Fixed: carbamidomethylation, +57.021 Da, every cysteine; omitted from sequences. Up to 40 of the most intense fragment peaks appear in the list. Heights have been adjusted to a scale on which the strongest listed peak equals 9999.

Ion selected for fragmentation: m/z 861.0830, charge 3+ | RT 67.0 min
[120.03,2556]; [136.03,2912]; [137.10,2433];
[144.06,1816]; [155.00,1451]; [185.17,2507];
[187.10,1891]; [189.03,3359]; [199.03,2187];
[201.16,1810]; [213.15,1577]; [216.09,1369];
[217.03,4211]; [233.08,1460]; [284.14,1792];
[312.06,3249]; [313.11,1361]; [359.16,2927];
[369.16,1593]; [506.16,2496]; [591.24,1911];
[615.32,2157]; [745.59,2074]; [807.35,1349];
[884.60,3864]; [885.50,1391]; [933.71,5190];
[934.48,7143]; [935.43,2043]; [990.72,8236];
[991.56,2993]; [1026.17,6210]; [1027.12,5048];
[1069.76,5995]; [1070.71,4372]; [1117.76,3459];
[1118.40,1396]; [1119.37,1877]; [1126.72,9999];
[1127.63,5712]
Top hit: DTLNSAIVYDR[+10.0083]DFQYTYFGFK[+8.0142]
Conf.: 99%
Calculated monoisotopic mass: 2580.2292 Da
Error: -0.8 ppm
Cleavages seen: 10 of 20
Neutral mass: 2580.227 Da
Order not fixed by the main ion series: D1-T2, I7-V8, Y9-D10, R11-Y17, G19-F20
Annotation:
[120.03,2556] [F immonium]; [136.03,2912] [Y immonium]; [137.10,2433] [none];
[144.06,1816] [none]; [155.00,1451] [y1]; [185.17,2507] [none];
[187.10,1891] [none]; [189.03,3359] [a2]; [199.03,2187] [b2-H2O];
[201.16,1810] [none]; [213.15,1577] [none]; [216.09,1369] [none];
[217.03,4211] [b2]; [233.08,1460] [none]; [284.14,1792] [y2-H2O];
[312.06,3249] [b3-H2O]; [313.11,1361] [none]; [359.16,2927] [y3];
[369.16,1593] [none]; [506.16,2496] [y4]; [591.24,1911] [none];
[615.32,2157] [none]; [745.59,2074] [y11++]; [807.35,1349] [none];
[884.60,3864] [y13++]; [885.50,1391] [none]; [933.71,5190] [y14++ or y7];
[934.48,7143] [none]; [935.43,2043] [none]; [990.72,8236] [y15++];
[991.56,2993] [none]; [1026.17,6210] [y16++]; [1027.12,5048] [none];
[1069.76,5995] [y17++]; [1070.71,4372] [none]; [1117.76,3459] [none];
[1118.40,1396] [none]; [1119.37,1877] [none]; [1126.72,9999] [y18++];
[1127.63,5712] [none]

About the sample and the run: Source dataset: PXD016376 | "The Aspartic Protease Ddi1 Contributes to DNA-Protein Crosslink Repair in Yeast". In terms of species, the sample is from Saccharomyces cerevisiae. Sample details: material: chromatin fraction. Proteolysis: trypsin. The instrument was Orbitrap Fusion, and the fragmentation method was HCD. Low-resolution MS/MS; allow 0.5 m/z on fragment masses.